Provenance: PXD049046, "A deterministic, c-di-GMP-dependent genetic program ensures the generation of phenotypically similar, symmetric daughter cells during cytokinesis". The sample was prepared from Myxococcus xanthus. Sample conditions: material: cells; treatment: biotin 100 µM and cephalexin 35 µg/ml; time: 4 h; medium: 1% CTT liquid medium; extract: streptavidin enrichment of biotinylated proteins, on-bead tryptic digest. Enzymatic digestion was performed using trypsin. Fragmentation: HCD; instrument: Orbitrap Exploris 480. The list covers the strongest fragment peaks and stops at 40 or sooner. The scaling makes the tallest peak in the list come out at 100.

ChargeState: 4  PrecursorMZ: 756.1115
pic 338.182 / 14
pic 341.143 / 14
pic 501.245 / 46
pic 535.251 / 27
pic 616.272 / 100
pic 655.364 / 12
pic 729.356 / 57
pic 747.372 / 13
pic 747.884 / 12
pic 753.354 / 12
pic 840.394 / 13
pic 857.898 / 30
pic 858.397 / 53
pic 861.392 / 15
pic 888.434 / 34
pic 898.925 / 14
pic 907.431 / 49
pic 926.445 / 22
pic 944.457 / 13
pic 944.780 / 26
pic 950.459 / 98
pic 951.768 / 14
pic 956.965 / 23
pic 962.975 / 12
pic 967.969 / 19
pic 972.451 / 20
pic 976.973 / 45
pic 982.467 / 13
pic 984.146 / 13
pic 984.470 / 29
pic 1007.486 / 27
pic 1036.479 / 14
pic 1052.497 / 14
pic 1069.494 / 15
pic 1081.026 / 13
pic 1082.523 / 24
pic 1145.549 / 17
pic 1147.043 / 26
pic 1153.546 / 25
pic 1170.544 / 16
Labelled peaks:
m/z 338.18: y2 +YR
m/z 501.25: y3 +Y
m/z 616.27: y4 +D
m/z 729.36: y5 +L
m/z 858.40: y6 +E
m/z 972.45: y7 +N
m/z 1069.49: y8 +P
m/z 535.25: y8++
m/z 1170.54: y9 +T
m/z 857.90: y13++
m/z 907.43: y14++ +V
m/z 956.97: y15++ +V
m/z 1007.49: y16++ +T
m/z 1081.03: y17++ +F
m/z 1145.55: y18++ +E
m/z 888.43: y22+++
m/z 950.46: y24+++ +GE
m/z 984.15: y25+++ +T
m/z 861.39: b9
m/z 926.45: b17++
m/z 976.97: b18++ +T
m/z 1082.52: b20++ +PN
m/z 1147.04: b21++ +E
m/z 840.39: y6-H2O
m/z 898.93: y14-NH3++
m/z 341.14: b4-H2O
m/z 967.97: b18-H2O++
Interpretation: ATGESGTKEFTVVC(cam)RIDTPNELDYYR, probability 0.99
Mods: carbamidomethylation on C14
Theoretical neutral mass: 3020.4186 Da
Error: -0.6 ppm
Intensity explained: 80%
Bonds covered: 17 of 25
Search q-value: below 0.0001
Protein match: Aconitate hydratase (BHS09_06725, A0AAE6KQZ1)
Measured neutral mass: 3020.417 Da
Order not shown by the fragments: G3-E4, S5-K8, C14-D17, Y25-R26